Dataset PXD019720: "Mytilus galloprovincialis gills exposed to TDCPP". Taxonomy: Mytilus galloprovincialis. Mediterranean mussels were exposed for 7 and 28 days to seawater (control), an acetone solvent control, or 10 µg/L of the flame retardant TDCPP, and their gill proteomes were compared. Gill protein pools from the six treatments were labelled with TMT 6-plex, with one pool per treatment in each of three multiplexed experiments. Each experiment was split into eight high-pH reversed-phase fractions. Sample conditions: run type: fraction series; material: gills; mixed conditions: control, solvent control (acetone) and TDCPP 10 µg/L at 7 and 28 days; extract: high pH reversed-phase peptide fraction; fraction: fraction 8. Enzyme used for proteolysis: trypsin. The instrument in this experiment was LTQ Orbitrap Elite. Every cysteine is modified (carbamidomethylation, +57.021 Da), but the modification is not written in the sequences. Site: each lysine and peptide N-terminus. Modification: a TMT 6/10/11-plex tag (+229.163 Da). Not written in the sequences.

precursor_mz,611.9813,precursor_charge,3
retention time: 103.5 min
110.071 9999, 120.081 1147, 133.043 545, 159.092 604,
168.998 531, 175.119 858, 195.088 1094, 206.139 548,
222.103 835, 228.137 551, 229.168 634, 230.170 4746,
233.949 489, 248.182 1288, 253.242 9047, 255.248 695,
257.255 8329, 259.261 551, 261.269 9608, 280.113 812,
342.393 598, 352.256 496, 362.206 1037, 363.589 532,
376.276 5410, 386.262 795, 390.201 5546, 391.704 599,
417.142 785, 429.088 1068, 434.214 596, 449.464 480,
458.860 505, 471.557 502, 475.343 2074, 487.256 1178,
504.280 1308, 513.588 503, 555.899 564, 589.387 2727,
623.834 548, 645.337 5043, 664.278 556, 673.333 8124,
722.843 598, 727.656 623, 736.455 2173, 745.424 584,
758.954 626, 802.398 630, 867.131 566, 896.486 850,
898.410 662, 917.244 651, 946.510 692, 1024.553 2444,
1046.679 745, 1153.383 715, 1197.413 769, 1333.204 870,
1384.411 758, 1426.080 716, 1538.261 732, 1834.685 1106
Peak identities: 376.276 is y1 +K | 475.343 is y2 +V | 589.387 is y3 +N | 736.455 is y4 +F | 896.486 is y5 +C | 1024.553 is y7 +GA | 390.201 is b1 +C | 487.256 is b2 +P | 673.333 is b3 +W | 434.214 is b5++ +HG | 362.206 is a1 | 645.337 is a3 | 195.088 is internal HG | 110.071 is H immonium | 120.081 is F immonium | 133.043 is C(cam) immonium | 159.092 is W immonium | 230.170 is whole tag
Peptide call: CPWHGACFNVK
ID confidence: high, 99%
Modifications: only the fixed ones | Chemical formula: C77[13C]8H126N20[15N]2O19S2 | Monoisotopic mass: 1832.9220 Da | Precursor error: +0.0 ppm | Matched intensity: 49% | Bonds covered: 10 of 10 | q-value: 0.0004 | Species: Mytilus galloprovincialis | Observed mass: 1832.922 Da | Order not shown by the fragments: none